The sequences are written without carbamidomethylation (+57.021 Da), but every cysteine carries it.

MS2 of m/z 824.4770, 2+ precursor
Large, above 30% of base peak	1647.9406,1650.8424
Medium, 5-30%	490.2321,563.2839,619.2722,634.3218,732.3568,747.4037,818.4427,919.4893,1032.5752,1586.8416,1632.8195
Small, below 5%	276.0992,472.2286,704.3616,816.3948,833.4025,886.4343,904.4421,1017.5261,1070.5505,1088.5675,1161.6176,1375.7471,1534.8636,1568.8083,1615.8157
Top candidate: ISK[+86.0368]EQDHIIIIPR
Conf.: very low
Not ruled out: HQNQVLEKQLAALR (very low)
Measured neutral mass: 1646.939 Da
Peak annotations (top candidate):
1534.8636: y12
1647.9406: precursor

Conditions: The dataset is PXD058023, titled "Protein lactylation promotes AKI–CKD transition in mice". The sample under study is from Mus musculus. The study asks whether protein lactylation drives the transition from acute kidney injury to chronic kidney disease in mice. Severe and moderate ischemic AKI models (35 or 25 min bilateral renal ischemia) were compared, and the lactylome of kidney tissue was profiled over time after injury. Sample conditions: material: kidney. Proteins were digested with trypsin. Data were collected on timsTOF Pro. Peaks come from MaxQuant's processed lists, in which most multiply charged fragments are given as 1+.